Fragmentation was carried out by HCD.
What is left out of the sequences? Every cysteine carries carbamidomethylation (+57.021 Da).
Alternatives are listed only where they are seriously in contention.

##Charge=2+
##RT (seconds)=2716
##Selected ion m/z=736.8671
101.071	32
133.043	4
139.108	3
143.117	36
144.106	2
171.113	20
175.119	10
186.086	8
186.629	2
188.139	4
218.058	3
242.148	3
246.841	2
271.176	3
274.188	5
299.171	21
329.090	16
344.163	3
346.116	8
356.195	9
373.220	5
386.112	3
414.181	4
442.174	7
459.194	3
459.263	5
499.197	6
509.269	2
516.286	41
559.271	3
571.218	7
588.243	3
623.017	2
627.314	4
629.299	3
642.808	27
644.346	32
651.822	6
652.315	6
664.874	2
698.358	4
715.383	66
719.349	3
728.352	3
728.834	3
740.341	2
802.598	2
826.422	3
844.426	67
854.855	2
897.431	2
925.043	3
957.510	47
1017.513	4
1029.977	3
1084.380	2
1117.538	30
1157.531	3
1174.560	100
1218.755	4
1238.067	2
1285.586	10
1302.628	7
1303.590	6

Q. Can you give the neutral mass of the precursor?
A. Take the m/z, subtract 1.00728, multiply what remains by 2, and you get 1471.720 Da.

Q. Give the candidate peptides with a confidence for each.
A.
1. GLQGCLEAQGGQVR (high)

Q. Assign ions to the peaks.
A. 175.119 = y1+ | 274.188 = y2+ | 459.263 = y4+ | 516.286 = y5+ | 644.346 = y6+ | 715.383 = y7+ | 844.426 = y8+ | 957.510 = y9+ | 1117.538 = y10+ | 559.271 = y10++ | 1174.560 = y11+ | 1302.628 = y12+ | 171.113 = b2+ | 299.171 = b3+ | 356.195 = b4+ | 629.299 = b6+ | 627.314 = y6-NH3+ | 698.358 = y7-NH3+ | 826.422 = y8-H2O+ | 1157.531 = y11-NH3+ | 1285.586 = y12-NH3+ | 642.808 = y12-H2O++ | 499.197 = b5-NH3+ | 740.341 = b7-H2O+ | 143.117 = a2+ | 271.176 = a3+ | 728.352 = precursor-NH3++ | 186.086 = internal QG | 218.058 = internal GC | 242.148 = internal LQ | 346.116 = internal QGC | 101.071 = imm Q | 133.043 = imm C(cam)

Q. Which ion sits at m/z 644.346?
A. The annotation at m/z 644.346 is y6+, which stands for the last 6 residues (QGGQVR), charge 1+.

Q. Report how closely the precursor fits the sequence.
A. Theory gives m/z 736.8674; the error is then -0.3 ppm.